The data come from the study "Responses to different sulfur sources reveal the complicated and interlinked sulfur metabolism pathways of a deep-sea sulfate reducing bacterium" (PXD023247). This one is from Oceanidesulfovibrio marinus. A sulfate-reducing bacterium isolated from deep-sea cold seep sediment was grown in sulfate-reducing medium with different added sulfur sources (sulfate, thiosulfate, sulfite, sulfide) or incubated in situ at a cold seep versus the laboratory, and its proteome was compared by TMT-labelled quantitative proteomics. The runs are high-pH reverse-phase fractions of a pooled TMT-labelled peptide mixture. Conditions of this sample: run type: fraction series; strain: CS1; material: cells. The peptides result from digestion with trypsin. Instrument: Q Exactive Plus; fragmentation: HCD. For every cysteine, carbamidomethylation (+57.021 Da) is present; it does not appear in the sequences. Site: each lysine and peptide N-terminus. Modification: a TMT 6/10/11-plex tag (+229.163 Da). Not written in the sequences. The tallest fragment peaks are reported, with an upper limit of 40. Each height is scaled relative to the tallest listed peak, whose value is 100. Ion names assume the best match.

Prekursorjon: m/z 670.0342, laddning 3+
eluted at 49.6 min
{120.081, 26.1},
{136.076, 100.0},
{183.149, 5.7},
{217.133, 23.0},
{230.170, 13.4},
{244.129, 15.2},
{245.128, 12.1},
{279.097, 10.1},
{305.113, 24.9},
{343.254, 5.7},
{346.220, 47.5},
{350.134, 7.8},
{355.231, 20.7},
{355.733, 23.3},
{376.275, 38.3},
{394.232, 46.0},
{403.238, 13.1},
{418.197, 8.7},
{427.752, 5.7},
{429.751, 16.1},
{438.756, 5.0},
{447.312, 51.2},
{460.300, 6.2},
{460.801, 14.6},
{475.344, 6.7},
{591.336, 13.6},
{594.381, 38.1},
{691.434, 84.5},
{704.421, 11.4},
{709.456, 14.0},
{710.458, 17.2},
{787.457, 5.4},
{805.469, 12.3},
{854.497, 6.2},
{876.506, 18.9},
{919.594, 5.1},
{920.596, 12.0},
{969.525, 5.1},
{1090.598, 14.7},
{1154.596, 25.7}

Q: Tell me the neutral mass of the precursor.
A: Using (m/z − 1.00728) × 3, the mass is 2007.081 Da.

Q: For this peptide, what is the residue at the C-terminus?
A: It is lysine (K).

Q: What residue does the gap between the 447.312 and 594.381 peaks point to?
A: The step is 147.069; phenylalanine (F) has residue mass 147.068 and matches it.

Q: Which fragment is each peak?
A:
* 376.28 = y1
* 447.31 = y2
* 594.38 = y3
* 691.43 = y4
* 346.22 = y4++
* 854.50 = y5
* 427.75 = y5++
* 969.53 = y6
* 343.25 = b1
* 591.34 = b3
* 704.42 = b4
* 805.47 = b5
* 876.51 = b6
* 1154.60 = b8
* 787.46 = b5-H2O
* 1090.60 = b8-CH4SO
* 217.13 = internal-PF-CO
* 245.13 = internal-PF
* 279.10 = internal-YD
* 350.13 = internal-AYD
* 120.08 = immonium F
* 136.08 = immonium Y
* 230.17 = cleaved tag

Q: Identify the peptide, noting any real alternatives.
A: ITM[Oxidation]LTAYDYPFAK (99%)

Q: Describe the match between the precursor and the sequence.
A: The calculated m/z is 670.0337, so the error is +0.7 ppm.

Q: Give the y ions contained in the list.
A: y1, y2, y3, y4, y5 and y6.

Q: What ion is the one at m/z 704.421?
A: The peak at m/z 704.421 is assigned to b4, which represents the first 4 residues (ITML), charge 1+.

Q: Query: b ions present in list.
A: b1, b3, b4, b5, b6 and b8.